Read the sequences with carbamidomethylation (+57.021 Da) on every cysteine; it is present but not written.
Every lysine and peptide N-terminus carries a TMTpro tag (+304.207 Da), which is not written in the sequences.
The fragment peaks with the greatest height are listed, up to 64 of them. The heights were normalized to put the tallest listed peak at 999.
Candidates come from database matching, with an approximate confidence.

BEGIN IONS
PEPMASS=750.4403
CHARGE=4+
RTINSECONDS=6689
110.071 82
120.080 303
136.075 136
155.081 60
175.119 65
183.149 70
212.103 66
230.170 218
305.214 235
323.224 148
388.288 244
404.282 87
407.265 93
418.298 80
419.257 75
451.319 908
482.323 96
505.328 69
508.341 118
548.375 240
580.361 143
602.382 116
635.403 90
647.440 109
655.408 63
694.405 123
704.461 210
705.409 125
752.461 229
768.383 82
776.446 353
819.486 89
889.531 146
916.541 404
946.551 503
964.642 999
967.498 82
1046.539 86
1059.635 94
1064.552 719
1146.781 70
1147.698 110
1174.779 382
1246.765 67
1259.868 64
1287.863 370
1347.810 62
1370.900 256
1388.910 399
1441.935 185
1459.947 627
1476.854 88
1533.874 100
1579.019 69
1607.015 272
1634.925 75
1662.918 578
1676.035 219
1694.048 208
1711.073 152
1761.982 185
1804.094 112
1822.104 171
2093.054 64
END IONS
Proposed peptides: {"NIKPLLTAFSQLPGSENEK": 0.99}
Molecular formula: C117[13C]21H227N27[15N]6O39; Monoisotopic mass: 2997.7321 Da; Mass error: +0.0 ppm; Intensity explained: 55%; Cleavages seen: 14 of 18; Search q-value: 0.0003; Protein match: THO complex subunit 1 (Thoc1, Q8R3N6); Taxon: Mus musculus; Precursor neutral mass: 2997.732 Da; Order not fixed by the main ion series: I2-K3, P4-L5, G14-E16
Identified fragments: 964.64 b3+, 451.32 y1+, 1064.55 y7+, 1459.95 b8+, 1388.91 b7+, 1174.78 b5+, 1287.86 b6+, 120.08 F immonium, 1607.02 b9+, 1370.90 b7-H2O+, 305.21 intact tag, 1676.04 b10-H2O+, 1694.05 b10+, 1441.94 b8-H2O+, 1822.10 b11+, 580.36 y2+, 694.41 y3+, 1804.09 b11-H2O+, 1046.54 y7-H2O+, 967.50 y6+, 419.26 b1+, 1146.78 a5+, 1579.02 a9+, 1259.87 a6+, 155.08 internal PG

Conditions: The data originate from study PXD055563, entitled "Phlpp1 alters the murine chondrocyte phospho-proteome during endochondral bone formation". The sample was obtained from Mus musculus. Sample conditions: material: chondrocytes; extract: total protein (unenriched); fraction: 01. Digestion protease: trypsin. For these measurements the instrument was Orbitrap Fusion Lumos.